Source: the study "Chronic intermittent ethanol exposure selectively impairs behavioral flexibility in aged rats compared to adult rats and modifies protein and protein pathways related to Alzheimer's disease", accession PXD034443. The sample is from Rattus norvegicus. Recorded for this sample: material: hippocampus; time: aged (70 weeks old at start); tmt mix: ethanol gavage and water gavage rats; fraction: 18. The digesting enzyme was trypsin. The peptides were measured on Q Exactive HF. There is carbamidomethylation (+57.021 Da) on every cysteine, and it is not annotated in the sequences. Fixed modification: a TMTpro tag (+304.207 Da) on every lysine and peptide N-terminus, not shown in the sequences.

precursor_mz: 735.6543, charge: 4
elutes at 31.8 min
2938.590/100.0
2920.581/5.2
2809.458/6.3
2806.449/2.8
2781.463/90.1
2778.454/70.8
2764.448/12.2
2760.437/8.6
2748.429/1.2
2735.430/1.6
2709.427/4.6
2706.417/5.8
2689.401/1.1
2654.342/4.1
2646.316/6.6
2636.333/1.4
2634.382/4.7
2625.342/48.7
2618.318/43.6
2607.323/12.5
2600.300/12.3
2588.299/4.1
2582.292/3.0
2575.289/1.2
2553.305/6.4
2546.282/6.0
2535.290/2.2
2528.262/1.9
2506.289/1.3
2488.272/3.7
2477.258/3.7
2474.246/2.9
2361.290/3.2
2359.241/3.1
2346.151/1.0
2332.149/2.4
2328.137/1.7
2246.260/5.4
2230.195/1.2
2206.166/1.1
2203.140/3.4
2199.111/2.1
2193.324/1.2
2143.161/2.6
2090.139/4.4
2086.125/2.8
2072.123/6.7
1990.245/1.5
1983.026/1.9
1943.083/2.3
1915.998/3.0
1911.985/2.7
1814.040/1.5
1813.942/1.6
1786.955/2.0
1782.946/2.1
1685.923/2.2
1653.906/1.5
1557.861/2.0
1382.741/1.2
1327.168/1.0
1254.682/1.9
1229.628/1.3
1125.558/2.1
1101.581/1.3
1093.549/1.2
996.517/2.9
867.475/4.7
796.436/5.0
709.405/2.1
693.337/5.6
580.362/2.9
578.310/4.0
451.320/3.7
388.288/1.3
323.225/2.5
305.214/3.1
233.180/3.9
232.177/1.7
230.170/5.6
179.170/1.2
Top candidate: GTDDKEQKEEASEEK, probability 90%
Chemical formula: C100[13C]28H211N23[15N]8O45
Monoisotopic mass: 2938.5878 Da
Error: +0.1 ppm
Matched intensity: 7%
Backbone bonds with an ion: 11 of 14
Measured neutral mass: 2938.588 Da
Residues whose order the peaks leave open: G1-D3, K5-E6
Fragment assignments: y1 +K (451.32); y2 +E (580.36); y3 +E (709.41); y4 +S (796.44); y5 +A (867.48); y6 +E (996.52); y7 +E (1125.56); y8 +K (1557.86); y9 +Q (1685.92); b3 +GTD (578.31); b4 +D (693.34); b6 +KE (1254.68); b7 +Q (1382.74); cleaved tag (305.21)